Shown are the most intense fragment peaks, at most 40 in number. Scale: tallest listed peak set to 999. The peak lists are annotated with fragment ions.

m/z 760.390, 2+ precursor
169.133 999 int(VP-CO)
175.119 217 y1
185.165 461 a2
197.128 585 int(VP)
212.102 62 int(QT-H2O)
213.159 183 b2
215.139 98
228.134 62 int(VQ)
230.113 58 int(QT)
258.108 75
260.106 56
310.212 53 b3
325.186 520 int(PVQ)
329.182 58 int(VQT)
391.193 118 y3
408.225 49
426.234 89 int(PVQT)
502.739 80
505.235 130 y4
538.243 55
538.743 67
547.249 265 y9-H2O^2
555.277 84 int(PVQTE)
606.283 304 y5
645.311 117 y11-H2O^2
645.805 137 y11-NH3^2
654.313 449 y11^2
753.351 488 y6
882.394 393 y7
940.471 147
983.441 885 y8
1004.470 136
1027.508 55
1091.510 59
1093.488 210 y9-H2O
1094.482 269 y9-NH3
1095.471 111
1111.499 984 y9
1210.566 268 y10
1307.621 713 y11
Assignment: IVPVQTEFTNSER
Confidence: confident
Mods: none | Elemental formula: C66H106N18O23 | Monoisotopic mass: 1518.7678 Da | Explained intensity: 90% | Protein match: Ribosomal RNA small subunit methyltransferase E (SPO3629, Q5LMD5) | Protein positions: 107-119 | Species: Ruegeria pomeroyi | Observed mass: 1518.765 Da | Stretches of unproven order: I1-V2, S11-E12

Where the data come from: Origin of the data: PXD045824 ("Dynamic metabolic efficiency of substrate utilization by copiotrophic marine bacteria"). The study covers Alteromonas macleodii and Ruegeria pomeroyi DSS-3. Recorded for this sample: strain: DSS-3; material: cells; medium: acetate. The protease here was trypsin. Mass spectrometer used: Orbitrap Fusion.